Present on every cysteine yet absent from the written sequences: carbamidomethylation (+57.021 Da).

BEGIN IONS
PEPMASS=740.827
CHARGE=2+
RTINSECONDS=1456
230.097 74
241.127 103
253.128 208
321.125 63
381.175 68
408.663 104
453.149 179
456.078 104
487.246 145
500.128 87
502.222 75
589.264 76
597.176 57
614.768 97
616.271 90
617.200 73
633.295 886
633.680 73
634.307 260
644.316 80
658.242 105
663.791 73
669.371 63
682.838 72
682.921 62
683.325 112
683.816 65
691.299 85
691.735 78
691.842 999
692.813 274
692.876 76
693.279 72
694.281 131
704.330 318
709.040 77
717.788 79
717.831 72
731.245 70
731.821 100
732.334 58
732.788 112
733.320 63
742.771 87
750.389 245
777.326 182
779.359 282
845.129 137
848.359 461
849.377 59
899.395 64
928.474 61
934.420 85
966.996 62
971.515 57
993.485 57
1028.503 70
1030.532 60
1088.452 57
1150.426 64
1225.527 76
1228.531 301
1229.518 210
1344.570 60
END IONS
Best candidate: RES(ph)GPGIAPGPEPH [low, 60%]; something else [low, 40%]
Precursor neutral mass: 1479.639 Da
Fragment matches: y2+ = 253.128, internal-PGPE = 381.175, b3+ = 453.149, b12++ = 614.768, y6+ = 633.295, parent-H3PO4++ = 691.842, y7+ = 704.330, parent-H2O++ = 731.821, b8-H3PO4+ = 750.389, b7+ = 777.326, b8+ = 848.359, y11+ = 1028.503, b12+ = 1228.531

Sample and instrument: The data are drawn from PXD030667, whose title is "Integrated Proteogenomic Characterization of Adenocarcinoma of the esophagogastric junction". Sample origin: Homo sapiens. Protease for the digest: trypsin. What were the spectra measured on? autoflex.